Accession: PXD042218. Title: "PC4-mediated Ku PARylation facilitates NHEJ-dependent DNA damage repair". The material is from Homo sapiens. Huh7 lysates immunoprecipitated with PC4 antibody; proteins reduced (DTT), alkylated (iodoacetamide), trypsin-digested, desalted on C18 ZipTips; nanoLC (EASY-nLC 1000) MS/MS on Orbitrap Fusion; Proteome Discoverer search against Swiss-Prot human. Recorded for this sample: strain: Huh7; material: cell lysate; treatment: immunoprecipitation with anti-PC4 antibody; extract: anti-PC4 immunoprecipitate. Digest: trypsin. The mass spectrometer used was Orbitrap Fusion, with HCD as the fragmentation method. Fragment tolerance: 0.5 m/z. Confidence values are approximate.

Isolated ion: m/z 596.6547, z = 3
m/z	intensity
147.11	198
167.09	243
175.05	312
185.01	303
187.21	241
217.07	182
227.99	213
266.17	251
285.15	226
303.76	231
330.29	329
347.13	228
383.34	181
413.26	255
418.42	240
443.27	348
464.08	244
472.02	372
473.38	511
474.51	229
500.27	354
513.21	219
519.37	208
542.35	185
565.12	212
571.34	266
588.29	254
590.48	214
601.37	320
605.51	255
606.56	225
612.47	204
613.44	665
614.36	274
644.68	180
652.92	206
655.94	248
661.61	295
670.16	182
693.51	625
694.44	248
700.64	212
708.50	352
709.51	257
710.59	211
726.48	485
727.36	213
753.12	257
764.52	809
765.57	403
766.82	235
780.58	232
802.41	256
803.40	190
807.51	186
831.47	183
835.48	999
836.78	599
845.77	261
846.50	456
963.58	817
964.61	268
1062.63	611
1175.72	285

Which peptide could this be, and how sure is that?
1) PSVSELIVQAASSSKER (secure, 99%)

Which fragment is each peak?
175.05 [y1], 519.37 [y4], 303.76 [y5^2], 693.51 [y6], 764.52 [y7], 835.48 [y8], 418.42 [y8^2], 963.58 [y9], 1062.63 [y10], 1175.72 [y11], 753.12 [y14^2], 802.41 [y15^2], 500.27 [b5], 613.44 [b6], 726.48 [b7], 413.26 [b8^2], 700.64 [y13-H2O^2], 167.09 [b2-H2O], 266.17 [b3-H2O], 708.50 [b7-H2O], 670.16 [b14-H2O^2], 473.38 [y13^3 or y9-H2O^2], 588.29 [y11^2 or y5-H2O], 807.51 [b16^2 or b8-H2O], 614.36 [b6 M+1], 694.44 [y6 M+1], 727.36 [b7 M+1], 765.57 [y7 M+1], 964.61 [y9 M+1]

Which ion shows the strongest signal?
m/z 835.48 is y8: the last 8 residues (AASSSKER), charge 1+.

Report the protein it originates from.
Histone H1.1 (H1-1, Q02539), residues 41 to 57.